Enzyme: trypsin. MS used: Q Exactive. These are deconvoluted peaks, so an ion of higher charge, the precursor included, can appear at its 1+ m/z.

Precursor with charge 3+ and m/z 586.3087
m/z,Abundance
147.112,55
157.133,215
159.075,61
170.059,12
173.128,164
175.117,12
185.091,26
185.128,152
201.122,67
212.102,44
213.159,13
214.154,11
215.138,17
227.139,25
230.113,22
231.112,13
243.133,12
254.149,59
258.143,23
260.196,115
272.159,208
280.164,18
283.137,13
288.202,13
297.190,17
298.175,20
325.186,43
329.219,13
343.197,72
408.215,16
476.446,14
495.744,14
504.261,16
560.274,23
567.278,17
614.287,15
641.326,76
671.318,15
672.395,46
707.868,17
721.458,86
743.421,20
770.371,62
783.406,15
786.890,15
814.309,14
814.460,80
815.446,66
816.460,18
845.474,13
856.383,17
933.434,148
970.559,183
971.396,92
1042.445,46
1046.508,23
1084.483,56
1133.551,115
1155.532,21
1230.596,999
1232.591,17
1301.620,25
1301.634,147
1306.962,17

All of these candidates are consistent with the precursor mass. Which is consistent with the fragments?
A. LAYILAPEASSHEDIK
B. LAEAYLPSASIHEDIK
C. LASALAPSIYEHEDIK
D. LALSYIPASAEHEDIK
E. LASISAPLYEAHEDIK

Candidate C: LASALAPSIYEHEDIK.

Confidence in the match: confident, 99%
Peak labels: y1 147.112, a2 157.133, int(AS) 159.075, int(SI-CO) 173.128, int(PS) 185.091, b2 185.128, int(SI) 201.122, int(ASA-H2O) 212.102, int(ASA) 230.113, b3-H2O 254.149, y2 260.196, b3 272.159, int(PSI-H2O) 280.164, int(PSI) 298.175, b4-H2O 325.186, b4 343.197, y4 504.261, y9 2+ 567.278, y5 641.326, y12 2+ 707.868, y6 770.371, y14 2+ 786.890, y7 933.434, y8 1046.508, y9 1133.551, y10 1230.596, y11 1301.634